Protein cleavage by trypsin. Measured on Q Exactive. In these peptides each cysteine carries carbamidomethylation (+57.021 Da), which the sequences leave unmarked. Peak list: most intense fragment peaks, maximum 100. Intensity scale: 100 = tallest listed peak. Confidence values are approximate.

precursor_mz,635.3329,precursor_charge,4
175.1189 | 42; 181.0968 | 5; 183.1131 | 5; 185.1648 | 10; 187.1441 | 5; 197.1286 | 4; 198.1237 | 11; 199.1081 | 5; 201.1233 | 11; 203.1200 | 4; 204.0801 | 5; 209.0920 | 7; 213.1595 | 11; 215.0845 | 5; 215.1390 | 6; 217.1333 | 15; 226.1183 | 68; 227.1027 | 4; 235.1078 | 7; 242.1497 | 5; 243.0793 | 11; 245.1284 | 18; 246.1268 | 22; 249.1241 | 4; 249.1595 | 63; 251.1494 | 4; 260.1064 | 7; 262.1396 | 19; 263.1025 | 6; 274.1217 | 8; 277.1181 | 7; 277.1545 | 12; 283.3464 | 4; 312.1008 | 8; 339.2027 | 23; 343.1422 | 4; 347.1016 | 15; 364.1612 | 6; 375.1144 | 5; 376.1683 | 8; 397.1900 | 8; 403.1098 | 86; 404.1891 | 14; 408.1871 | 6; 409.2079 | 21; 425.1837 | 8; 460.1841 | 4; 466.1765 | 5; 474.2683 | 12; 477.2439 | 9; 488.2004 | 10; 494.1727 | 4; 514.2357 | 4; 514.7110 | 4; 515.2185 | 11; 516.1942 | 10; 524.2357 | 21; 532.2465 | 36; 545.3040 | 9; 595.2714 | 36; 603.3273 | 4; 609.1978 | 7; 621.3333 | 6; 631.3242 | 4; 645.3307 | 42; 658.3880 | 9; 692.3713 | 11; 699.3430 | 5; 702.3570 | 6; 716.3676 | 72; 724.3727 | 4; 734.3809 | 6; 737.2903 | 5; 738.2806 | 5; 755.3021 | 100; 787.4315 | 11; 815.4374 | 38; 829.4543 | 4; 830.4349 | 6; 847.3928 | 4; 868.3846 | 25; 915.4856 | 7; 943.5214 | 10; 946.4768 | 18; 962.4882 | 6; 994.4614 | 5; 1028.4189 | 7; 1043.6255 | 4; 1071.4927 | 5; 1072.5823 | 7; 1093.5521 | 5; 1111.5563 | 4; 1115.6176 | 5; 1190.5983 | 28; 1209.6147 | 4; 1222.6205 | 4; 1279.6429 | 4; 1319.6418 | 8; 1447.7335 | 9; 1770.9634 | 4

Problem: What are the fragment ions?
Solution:
* 175.12 = y1 +R
* 404.19 = y3 +ND
* 532.25 = y4 +Q
* 645.33 = y5 +L
* 716.37 = y6 +A
* 815.44 = y7 +V
* 946.48 = y8 +M
* 1093.55 = y9 +F
* 1190.60 = y10 +P
* 1319.64 = y11 +E
* 1447.73 = y12 +K
* 724.37 = y12^2
* 962.49 = y16^2
* 277.15 = b2 +IY
* 514.24 = y4-H2O
* 515.22 = y4-NH3
* 699.34 = y6-NH3
* 249.16 = a2
* 339.20 = PQL internal
* 364.16 = PEH internal
* 376.17 = PFM internal
* 477.24 = LPEH internal
* 702.36 = PQLPEH internal
* 734.38 = PEHLKE internal

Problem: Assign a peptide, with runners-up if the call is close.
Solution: IYPQLPEHLKEPFMVALQNDR
Reliability: confident
Runners-up: n/a
Probably co-isolated: GHVDVLAPTVQELAGLER/3 at m/z 635.35, with y4 474.27, y5 545.30, b6 621.33, y6 658.39, b7 692.37, y7 787.43, y8 915.49